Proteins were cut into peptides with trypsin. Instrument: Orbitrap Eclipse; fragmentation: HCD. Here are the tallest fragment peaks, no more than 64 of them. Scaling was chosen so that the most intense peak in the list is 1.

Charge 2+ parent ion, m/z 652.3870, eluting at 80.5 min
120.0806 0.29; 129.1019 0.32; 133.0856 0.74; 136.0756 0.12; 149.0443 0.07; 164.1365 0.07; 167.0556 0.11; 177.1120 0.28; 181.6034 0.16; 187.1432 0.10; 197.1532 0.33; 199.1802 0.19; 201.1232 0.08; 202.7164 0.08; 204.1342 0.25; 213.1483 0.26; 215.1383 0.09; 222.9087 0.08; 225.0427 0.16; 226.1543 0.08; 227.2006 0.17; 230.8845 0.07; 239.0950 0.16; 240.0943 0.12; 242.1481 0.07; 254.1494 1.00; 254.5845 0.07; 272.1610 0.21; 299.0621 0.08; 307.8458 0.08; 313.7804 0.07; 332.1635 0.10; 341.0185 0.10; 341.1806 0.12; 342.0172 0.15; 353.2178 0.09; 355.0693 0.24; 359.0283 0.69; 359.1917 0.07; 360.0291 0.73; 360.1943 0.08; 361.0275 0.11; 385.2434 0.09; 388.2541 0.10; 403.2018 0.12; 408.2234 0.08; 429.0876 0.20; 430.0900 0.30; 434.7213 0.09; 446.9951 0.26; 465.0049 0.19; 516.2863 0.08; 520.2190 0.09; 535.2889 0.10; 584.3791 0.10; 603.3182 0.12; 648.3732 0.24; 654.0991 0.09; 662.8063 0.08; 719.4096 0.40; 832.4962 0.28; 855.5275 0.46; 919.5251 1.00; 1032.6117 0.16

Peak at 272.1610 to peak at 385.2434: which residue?
Taking the difference yields 113.0824, in agreement with leucine or isoleucine (L/I), residue mass 113.0841.

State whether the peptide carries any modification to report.
Yes, the peptide carries oxidation on M9.

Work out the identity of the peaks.
129.1019 is y1-H2O+; 204.1342 is y2+; 242.1481 is internal AIG; 254.1494 is b3-H2O+; 272.1610 is b3+; 332.1635 is internal ALM(ox); 385.2434 is b4+; 388.2541 is y4+; 403.2018 is internal ALM(ox)A; 535.2889 is y5+; 584.3791 is y6-CH4SO+; 648.3732 is y6+; 719.4096 is y7+; 832.4962 is y8+; 855.5275 is y9-CH4SO+; 919.5251 is y9+; 1032.6117 is y10+

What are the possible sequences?
GTLISLALM(ox)AIGK
Estimated confidence: 0.99
Close rivals: none

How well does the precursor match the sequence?
A theoretical m/z of 652.3863 puts the error at +1.0 ppm.